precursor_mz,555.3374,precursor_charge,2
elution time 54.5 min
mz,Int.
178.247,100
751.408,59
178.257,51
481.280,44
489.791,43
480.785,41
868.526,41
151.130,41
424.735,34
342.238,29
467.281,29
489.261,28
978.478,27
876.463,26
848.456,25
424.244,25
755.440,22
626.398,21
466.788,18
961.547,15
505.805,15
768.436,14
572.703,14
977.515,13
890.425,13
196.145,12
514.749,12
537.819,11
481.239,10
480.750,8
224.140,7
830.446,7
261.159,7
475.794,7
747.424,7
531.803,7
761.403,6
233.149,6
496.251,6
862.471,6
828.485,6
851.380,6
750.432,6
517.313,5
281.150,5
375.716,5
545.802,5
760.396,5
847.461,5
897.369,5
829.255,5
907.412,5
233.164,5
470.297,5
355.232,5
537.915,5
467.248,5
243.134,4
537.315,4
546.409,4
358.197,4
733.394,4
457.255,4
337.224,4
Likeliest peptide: QLLERQPLL
Posterior probability: 99%
Elemental formula: C50H88N14O14 | Bonds covered: 6 of 8 | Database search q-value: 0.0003 | Source protein: Probable cysteine--tRNA ligase, mitochondrial (CARS2, Q9HA77) | Protein positions: 515-523 | Protein's organism: Homo sapiens
Fragment assignments: 751.408: b6-NH3, 481.280: b8-NH3++, 489.791: b8++, 480.785: b8-H2O++, 868.526: y7, 424.735: b7-NH3++, 342.238: y3, 848.456: b7-NH3, 424.244: b7-H2O++, 755.440: y6, 626.398: y5, 961.547: b8-NH3, 768.436: b6, 224.140: b2-H2O, 750.432: b6-H2O, 375.716: b6-H2O++, 470.297: y4, 355.232: b3, 467.248: b4-NH3, 243.134: internal LE, 337.224: b3-H2O

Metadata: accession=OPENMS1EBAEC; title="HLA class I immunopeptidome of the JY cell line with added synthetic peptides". The sample was prepared from Homo sapiens. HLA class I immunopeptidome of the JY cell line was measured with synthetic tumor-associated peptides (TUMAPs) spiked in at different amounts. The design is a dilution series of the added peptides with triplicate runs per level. Conditions of this sample: strain: JY cell line. Undigested sample; no protease applied. Frag. method: CID.